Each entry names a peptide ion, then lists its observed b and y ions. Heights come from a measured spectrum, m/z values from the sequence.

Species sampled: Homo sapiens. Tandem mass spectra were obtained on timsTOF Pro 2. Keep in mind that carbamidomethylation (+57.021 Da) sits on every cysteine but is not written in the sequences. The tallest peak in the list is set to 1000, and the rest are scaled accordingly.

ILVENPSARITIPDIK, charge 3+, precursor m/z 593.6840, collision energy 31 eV
227.175;444 = b2
260.197;561 = y2
326.244;439 = b3
455.286;430 = b4
472.277;1000 = y4
513.819;386 = y9 2+
557.335;682 = y10 2+
569.329;475 = b5
585.361;458 = y5
597.846;493 = b11 2+
605.861;848 = y11 2+
654.388;708 = b12 2+
662.883;493 = y12 2+
666.382;803 = b6
702.914;85 = b13 2+
727.404;838 = y13 2+
753.414;493 = b7
760.428;717 = b14 2+
776.938;430 = y14 2+
816.970;430 = b15 2+
833.480;579 = y15 2+
980.552;256 = b9
1113.663;498 = y10
1194.684;296 = b11
1210.715;273 = y11
1307.768;292 = b12

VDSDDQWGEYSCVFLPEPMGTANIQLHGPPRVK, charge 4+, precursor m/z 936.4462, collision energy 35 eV
417.162;306 = b4
660.247;339 = b6
665.391;400 = y12 2+
846.326;326 = b7
858.472;751 = y16 2+
922.994;253 = y17 2+
971.520;1000 = y18 2+
1028.062;441 = y19 2+
1032.391;196 = b9
1101.596;800 = y20 2+
1151.130;265 = y21 2+
1195.454;257 = b10
1282.486;229 = b11
1541.585;163 = b13
1688.653;155 = b14

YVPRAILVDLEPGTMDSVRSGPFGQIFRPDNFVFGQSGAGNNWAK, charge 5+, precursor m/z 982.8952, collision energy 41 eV
263.139;302 = b2
350.711;123 = b6 2+
380.690;154 = y7 2+
404.229;98 = y3
407.253;168 = b7 2+
409.201;225 = y8 2+
452.717;249 = y9 2+
456.787;333 = b8 2+
514.300;613 = b9 2+
516.293;99 = b4
516.747;173 = y10 2+
518.272;64 = y4
545.257;162 = y11 2+
570.842;936 = b10 2+
587.330;94 = b5
618.791;543 = y12 2+
632.315;283 = y5
635.364;635 = b11 2+
668.326;161 = y13 2+
683.890;183 = b12 2+
689.337;473 = y6
700.414;201 = b6
712.401;99 = b13 2+
741.860;156 = y14 2+
760.374;541 = y7
762.925;156 = b14 2+
813.498;124 = b7
817.395;890 = y8
828.445;134 = b15 2+
885.958;159 = b16 2+
904.427;1000 = y9
912.567;320 = b8
929.474;89 = b17 2+
979.009;113 = b18 2+
1027.594;814 = b9
1032.486;201 = y10
1056.506;228 = y19 2+
1057.059;101 = b19 2+
1089.507;233 = y11
1113.048;119 = y20 2+
1129.086;36 = b21 2+
1140.678;345 = b10
1177.077;129 = y21 2+
1177.612;45 = b22 2+
1205.588;145 = y22 2+
1236.576;145 = y12
1251.146;106 = b23 2+
1269.720;547 = b11
1279.122;116 = y23 2+
1335.644;56 = y13
1343.687;106 = b25 2+
1399.675;134 = y26 2+
1423.794;31 = b13
1477.726;131 = y27 2+
1596.755;56 = y15

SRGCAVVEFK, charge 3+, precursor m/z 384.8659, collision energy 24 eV
244.140;376 = b2
294.181;587 = y2
301.162;292 = b3
423.224;343 = y3
461.193;705 = b4
522.292;945 = y4
532.230;1000 = b5
621.361;166 = y5
631.298;306 = b6

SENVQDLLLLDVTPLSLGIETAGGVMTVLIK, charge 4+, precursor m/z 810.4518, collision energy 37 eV
260.197;750 = y2
331.125;969 = b3
430.193;841 = b4
558.252;720 = b5
673.279;689 = b6
786.363;583 = b7
899.447;523 = b8
1012.531;667 = b9
1125.615;681 = b10
1240.642;1000 = b11

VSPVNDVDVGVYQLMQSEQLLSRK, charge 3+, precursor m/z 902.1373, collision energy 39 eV
284.160;366 = b3
383.229;384 = b4
390.246;380 = y3
497.272;282 = b5
612.299;245 = b6
711.367;171 = b7
744.473;560 = y6
812.430;514 = y13 2+
826.394;315 = b8
861.964;273 = y14 2+
873.515;157 = y7
890.475;273 = y15 2+
925.463;245 = b9
940.009;481 = y16 2+
960.547;361 = y8
982.484;454 = b10
997.522;310 = y17 2+
1047.057;486 = y18 2+
1088.606;421 = y9
1104.570;375 = y19 2+
1161.592;1000 = y20 2+
1211.126;380 = y21 2+
1219.646;403 = y10
1259.652;389 = y22 2+
1332.730;153 = y11

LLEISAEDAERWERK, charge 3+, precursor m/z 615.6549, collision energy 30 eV
227.175;314 = b2
356.218;290 = b3
469.302;114 = b4
487.762;271 = y7 2+
545.275;205 = y8 2+
556.334;192 = b5
609.797;356 = y9 2+
614.314;261 = b11 2+
645.315;279 = y10 2+
688.831;292 = y11 2+
707.354;133 = b12 2+
745.373;508 = y12 2+
756.414;231 = b7
774.437;69 = y5
809.895;1000 = y13 2+
849.926;327 = b14 2+
866.437;346 = y14 2+
871.441;354 = b8
974.517;221 = y7
1089.544;223 = y8

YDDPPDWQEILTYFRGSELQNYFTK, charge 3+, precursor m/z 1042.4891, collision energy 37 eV
394.124;319 = b3
491.177;208 = b4
703.257;155 = b6
745.375;259 = y12 2+
877.431;213 = y14 2+
889.336;192 = b7
1017.395;264 = b8
1042.473;1000 = b17 2+
1042.520;167 = y8
1106.995;199 = b18 2+
1119.066;375 = y18 2+
1146.438;130 = b9
1212.105;333 = y19 2+
1259.521;137 = b10
1318.145;310 = y21 2+
1424.185;257 = y23 2+
1481.698;141 = y24 2+

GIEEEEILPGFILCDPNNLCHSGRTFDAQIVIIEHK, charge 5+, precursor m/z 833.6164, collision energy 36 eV
639.382;779 = y5
687.283;558 = b6
800.367;867 = b7
913.451;195 = b8
1006.013;788 = y17 2+
1062.555;566 = y18 2+
1067.526;672 = b10
1119.576;611 = y19 2+
1165.658;327 = y10
1176.598;912 = y20 2+
1214.594;203 = b11
1225.124;708 = y21 2+
1282.637;1000 = y22 2+
1362.653;779 = y23 2+
1419.195;496 = y24 2+

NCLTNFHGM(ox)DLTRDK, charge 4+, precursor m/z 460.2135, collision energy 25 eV
316.690;828 = y5 2+
519.289;1000 = y4
544.761;490 = y9 2+
632.373;596 = y5
675.317;974 = y11 2+
725.841;742 = y12 2+
782.383;523 = y13 2+
951.456;285 = y8

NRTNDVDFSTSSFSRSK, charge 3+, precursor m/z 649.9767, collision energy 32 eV
234.145;293 = y2
408.186;569 = b7 2+
450.233;341 = y8 2+
477.278;638 = y4
493.749;521 = y9 2+
525.236;651 = b9 2+
601.269;634 = b5
624.346;241 = y5
700.337;362 = b6
711.378;1000 = y6
798.410;504 = y7
815.364;358 = b7
899.458;254 = y8
962.433;388 = b8
1049.465;513 = b9
1133.559;358 = y10
1150.512;319 = b10

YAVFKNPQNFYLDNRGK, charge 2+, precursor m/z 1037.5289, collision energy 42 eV
474.278;669 = y4
723.382;409 = b6
820.435;1000 = b7
1012.521;465 = y8
1126.564;417 = y9
1351.675;409 = y11
1465.718;87 = y12
1485.753;575 = b12

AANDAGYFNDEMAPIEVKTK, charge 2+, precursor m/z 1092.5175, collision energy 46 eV
376.255;919 = y3
663.273;655 = b7
814.503;1000 = y7
885.540;724 = y8
1039.412;356 = b10